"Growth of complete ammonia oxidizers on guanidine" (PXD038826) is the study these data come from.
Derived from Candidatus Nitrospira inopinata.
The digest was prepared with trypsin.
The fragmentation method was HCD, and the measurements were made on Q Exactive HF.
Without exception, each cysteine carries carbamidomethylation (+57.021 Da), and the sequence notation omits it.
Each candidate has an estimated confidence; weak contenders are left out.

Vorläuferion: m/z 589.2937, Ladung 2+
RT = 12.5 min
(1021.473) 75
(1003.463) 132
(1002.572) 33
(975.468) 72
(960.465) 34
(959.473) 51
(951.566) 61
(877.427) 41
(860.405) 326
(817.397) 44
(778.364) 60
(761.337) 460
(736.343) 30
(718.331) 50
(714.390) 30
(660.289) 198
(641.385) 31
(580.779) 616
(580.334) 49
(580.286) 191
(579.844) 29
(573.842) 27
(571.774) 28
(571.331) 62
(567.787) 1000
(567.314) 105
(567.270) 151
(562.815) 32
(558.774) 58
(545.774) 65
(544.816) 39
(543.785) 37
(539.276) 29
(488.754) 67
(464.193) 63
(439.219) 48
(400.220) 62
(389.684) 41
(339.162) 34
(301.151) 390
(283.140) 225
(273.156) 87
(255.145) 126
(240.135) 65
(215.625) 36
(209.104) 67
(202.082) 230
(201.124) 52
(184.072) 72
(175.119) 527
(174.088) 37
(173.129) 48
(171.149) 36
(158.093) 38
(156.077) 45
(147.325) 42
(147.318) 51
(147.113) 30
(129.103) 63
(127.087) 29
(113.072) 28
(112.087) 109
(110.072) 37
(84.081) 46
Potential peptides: {"[Carbamyl]-GTVVTGRCER": 0.90}
Elemental formula: C45H80N18O17S
Precursor mass error: +5.0 ppm
Explained intensity: 61%
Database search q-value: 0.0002
Protein match: Elongation factor Tu (tufB, A0A0S4KU72)
Taxon: Candidatus Nitrospira
Residues whose order the peaks leave open: G6-R7, C8-E9
Assignments: 112.09 is immonium R-NH3; 158.09 is y1-NH3; 173.13 is TV-CO internal; 174.09 is a2; 175.12 is y1; 184.07 is b2-H2O; 201.12 is TV internal; 202.08 is b2; 273.16 is a3; 283.14 is b3-H2O; 301.15 is b3; 339.16 is y5^2; 389.68 is y6^2; 400.22 is b4; 439.22 is y7^2; 464.19 is y3; 488.75 is y8^2; 539.28 is y9^2; 580.29 is precursor-H2O^2; 580.78 is precursor-NH3^2; 660.29 is y5-NH3; 714.39 is b7; 761.34 is y6-NH3; 778.36 is y6; 860.41 is y7-NH3; 877.43 is y7; 959.47 is y8-NH3; 975.47 is a9; 1003.46 is b9